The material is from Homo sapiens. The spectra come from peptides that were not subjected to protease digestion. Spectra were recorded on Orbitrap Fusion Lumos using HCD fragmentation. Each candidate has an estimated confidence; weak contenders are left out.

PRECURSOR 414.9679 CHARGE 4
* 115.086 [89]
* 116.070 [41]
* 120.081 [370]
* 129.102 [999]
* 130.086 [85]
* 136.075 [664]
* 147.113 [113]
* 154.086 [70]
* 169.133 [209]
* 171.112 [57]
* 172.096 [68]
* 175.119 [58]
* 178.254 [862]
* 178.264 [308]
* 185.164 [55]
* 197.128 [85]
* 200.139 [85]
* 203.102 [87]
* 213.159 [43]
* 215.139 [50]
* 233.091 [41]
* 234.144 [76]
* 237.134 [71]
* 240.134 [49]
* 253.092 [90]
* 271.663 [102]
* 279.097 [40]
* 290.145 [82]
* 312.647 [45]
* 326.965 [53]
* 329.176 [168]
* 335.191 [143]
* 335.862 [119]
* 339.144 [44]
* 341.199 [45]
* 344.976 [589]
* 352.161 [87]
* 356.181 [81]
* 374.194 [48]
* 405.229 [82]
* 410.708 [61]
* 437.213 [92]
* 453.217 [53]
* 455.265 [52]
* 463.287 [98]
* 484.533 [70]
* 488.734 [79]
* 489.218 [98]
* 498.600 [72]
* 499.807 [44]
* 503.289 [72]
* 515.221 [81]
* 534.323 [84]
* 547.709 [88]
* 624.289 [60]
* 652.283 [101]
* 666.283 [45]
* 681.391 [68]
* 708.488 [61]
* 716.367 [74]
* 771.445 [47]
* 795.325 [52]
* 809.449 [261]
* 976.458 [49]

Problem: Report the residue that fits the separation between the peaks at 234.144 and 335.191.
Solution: With a residue mass of 101.048, threonine (T) matches the gap of 101.047.

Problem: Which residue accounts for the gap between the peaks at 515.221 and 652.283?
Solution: Spacing 137.062 -> histidine (H), residue mass 137.059.

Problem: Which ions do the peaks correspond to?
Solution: 129.102 is y1-H2O, 136.075 is Y immonium, 120.081 is F immonium, 809.449 is y8, 335.191 is y3, 335.862 is y10^3, 147.113 is y1, 652.283 is b5, 463.287 is y4, 489.218 is DHVH internal, 352.161 is DHV internal, 130.086 is y1-NH3, 534.323 is y5, 405.229 is y8^2, 515.221 is b4, 488.734 is b9^2, 234.144 is y2, 503.289 is y10^2, 498.600 is y14^3, 681.391 is y6, 410.708 is prec-NH3^4, 624.289 is a5, 453.217 is b8^2, 976.458 is b9, 374.194 is HVH internal, 341.199 is y6^2, 279.097 is b2

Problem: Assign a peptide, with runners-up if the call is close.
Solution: YDHVHPVGAFAKTSK
P(correct): 99%

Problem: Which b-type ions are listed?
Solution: b2, b4, b5, b8 and b9.

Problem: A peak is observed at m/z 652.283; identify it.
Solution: The identity of the m/z 652.283 peak is b5: the first 5 residues (YDHVH), charge 1+.

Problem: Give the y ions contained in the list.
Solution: y1, y2, y3, y4, y5, y6, y8, y10 and y14.